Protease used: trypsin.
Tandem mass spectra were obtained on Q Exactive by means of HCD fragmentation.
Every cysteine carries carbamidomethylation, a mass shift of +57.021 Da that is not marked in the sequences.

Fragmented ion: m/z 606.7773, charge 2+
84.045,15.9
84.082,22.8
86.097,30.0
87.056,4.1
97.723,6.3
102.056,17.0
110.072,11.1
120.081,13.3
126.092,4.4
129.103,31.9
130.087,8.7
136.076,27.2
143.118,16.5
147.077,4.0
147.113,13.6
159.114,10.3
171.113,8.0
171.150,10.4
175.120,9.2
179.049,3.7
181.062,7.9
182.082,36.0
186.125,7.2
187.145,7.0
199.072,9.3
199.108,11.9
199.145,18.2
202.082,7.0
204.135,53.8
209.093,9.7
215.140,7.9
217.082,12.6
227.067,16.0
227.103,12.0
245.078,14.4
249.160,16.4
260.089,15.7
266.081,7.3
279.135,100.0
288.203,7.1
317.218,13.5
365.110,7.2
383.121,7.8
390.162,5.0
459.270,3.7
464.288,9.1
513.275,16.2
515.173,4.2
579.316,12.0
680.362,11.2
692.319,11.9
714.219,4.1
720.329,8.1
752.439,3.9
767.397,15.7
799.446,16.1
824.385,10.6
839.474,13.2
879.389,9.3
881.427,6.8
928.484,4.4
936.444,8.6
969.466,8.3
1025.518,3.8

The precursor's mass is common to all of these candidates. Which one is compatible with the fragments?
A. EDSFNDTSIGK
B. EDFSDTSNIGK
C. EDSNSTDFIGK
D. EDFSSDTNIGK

C, i.e. EDSNSTDFIGK.

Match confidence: almost certain, 99%
Assignments:
ion	m/z
y1 +K	147.11
y2 +G	204.14
y3 +I	317.22
y4 +F	464.29
y5 +D	579.32
y6 +T	680.36
y7 +S	767.40
y8 +N	881.43
b2 +ED	245.08
y1-18	129.10
y1-17	130.09
y2-18	186.13
b2-18	227.07
b5-18	515.17
a1	102.06
a2	217.08
internal SNST	390.16
imm(E-18)	84.05
imm(K-17)	84.08
imm(L/I)	86.10
imm(N)	87.06
imm(F)	120.08